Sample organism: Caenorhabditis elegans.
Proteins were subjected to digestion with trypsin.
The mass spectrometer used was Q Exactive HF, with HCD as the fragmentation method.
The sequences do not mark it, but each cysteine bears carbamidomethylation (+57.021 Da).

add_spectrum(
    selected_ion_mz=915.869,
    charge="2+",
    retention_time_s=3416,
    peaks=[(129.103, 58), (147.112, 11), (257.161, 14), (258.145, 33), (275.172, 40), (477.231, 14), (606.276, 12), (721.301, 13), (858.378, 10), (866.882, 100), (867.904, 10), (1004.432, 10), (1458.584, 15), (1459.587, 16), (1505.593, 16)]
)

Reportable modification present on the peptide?
Yes; phosphorylation on S8.

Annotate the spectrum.
147.11 is y1 | 275.17 is y2 | 477.23 is y4 | 606.28 is y5 | 721.30 is y6 | 129.10 is y1-H2O | 257.16 is y2-H2O | 258.15 is y2-NH3 | 1505.59 is y13-H3PO4 | 1458.58 is b13-H3PO4 | 866.88 is precursor-H3PO4(2+) | 1459.59 is b13-H3PO4 iso1

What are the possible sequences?
KVEENEVS[+79.9663]DDESDQK
Match confidence: 99%

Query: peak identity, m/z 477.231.
That peak, m/z 477.231, is y4: the last 4 residues (SDQK), charge 1+.